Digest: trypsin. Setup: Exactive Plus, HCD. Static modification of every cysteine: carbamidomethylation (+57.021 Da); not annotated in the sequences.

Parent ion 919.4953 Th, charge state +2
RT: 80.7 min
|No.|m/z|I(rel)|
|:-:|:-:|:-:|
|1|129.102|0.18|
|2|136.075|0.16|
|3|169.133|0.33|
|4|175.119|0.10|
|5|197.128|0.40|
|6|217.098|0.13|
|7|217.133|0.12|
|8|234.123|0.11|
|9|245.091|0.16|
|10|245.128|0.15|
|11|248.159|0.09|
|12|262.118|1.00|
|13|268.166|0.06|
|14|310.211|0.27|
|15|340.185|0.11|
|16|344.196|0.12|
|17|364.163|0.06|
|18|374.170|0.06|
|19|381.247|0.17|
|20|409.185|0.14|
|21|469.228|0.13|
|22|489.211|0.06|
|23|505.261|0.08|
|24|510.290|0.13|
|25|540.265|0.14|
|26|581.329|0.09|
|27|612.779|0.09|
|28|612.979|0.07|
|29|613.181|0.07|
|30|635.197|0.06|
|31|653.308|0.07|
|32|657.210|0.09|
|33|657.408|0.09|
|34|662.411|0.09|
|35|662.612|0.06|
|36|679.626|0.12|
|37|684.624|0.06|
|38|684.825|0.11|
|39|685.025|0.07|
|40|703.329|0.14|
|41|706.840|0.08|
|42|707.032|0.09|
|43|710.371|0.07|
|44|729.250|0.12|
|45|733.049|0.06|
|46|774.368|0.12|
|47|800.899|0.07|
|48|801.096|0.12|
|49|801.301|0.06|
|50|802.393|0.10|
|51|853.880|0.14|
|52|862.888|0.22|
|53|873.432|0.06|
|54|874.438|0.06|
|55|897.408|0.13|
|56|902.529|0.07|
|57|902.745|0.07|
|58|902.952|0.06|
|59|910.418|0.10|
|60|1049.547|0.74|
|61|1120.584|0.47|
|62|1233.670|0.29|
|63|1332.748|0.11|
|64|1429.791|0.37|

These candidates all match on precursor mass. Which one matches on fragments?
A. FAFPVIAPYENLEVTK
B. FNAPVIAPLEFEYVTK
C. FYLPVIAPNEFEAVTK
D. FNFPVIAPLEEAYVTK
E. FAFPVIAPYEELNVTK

D: FNFPVIAPLEEAYVTK.

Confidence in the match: very likely, 90%
What each peak is:
248.16: y2+ +TK
510.29: y4+ +YV
581.33: y5+ +A
710.37: y6+ +E
1049.55: y9+ +PLE
1120.58: y10+ +A
1233.67: y11+ +I
1332.75: y12+ +V
1429.79: y13+ +P
262.12: b2+ +FN
409.19: b3+ +F
129.10: y1-H2O+
245.09: b2-NH3+
489.21: b4-NH3+
234.12: a2+
169.13: int PV-CO
197.13: int PV
217.13: int FP-CO
245.13: int FP
310.21: int PVI
340.19: int PLE
344.20: int FPV
381.25: int PVIA
469.23: int PLEE
540.27: int PLEEA
703.33: int PLEEAY
136.08: immonium Y